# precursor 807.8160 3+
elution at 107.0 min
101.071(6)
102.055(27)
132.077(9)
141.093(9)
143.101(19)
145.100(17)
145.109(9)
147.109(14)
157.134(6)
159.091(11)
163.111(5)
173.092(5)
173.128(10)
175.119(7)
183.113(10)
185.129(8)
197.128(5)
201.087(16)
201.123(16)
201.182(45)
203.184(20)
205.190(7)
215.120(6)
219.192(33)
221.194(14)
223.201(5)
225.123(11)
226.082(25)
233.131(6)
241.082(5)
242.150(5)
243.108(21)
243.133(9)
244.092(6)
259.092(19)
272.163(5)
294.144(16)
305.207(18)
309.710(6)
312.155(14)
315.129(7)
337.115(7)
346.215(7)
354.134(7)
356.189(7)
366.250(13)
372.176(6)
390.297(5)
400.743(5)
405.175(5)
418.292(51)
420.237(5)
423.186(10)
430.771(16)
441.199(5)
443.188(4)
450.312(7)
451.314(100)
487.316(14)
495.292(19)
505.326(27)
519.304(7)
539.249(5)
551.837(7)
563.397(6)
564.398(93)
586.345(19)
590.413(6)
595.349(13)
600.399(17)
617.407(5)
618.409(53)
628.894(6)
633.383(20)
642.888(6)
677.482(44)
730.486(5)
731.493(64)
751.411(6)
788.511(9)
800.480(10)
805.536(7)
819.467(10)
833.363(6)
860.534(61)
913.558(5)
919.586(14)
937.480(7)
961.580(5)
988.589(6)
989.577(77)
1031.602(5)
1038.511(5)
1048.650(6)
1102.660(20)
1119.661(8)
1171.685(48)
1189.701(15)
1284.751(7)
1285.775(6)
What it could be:
1. (+304.21)-LSLLEELSLAENQLLK(+304.21): high, 99%
PTMs: an iTRAQ 8-plex tag on the N-terminus and an iTRAQ 8-plex tag on K16
Chemical formula: C95[13C]14H189N25[15N]2O33
Calculated mass: 2420.4352 Da
Precursor error: -3.7 ppm
Intensity explained: 63%
Backbone bonds with an ion: 14 of 15
Species: Homo sapiens
Neutral mass: 2420.426 Da
Order not fixed by the main ion series: A10-E11
Ions assigned: [(451.314, "y1"), (564.398, "y2"), (677.482, "y3"), (805.536, "y4"), (919.586, "y5"), (1119.661, "y7"), (418.292, "b1"), (505.326, "b2"), (618.409, "b3"), (731.493, "b4"), (860.534, "b5"), (989.577, "b6"), (1102.660, "b7"), (1189.701, "b8"), (788.511, "y4-NH3"), (1031.602, "y6-NH3"), (487.316, "b2-H2O"), (600.399, "b3-H2O"), (1171.685, "b8-H2O"), (390.297, "a1"), (590.413, "a3"), (961.580, "a6"), (157.134, "internal LA-CO"), (173.092, "internal AE-CO"), (173.128, "internal SL-CO"), (183.113, "internal SL-H2O"), (185.129, "internal LA"), (201.087, "internal AE"), (201.123, "internal SL"), (225.123, "internal LE-H2O"), (226.082, "internal EN-H2O"), (241.082, "internal EE-H2O"), (242.150, "internal QL"), (243.108, "internal NQ"), (243.133, "internal LE"), (244.092, "internal EN"), (259.092, "internal EE"), (315.129, "internal AEN"), (356.189, "internal NQL"), (372.176, "internal LEE"), (443.188, "internal AENQ"), (101.071, "immonium Q"), (102.055, "immonium E")]

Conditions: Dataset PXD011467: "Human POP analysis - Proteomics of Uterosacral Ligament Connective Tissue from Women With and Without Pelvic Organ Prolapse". The sample was prepared from Homo sapiens. Conditions of this sample: material: uterosacral ligament connective tissue. Proteins were proteolysed with trypsin. Mass spectrometer: Q Exactive.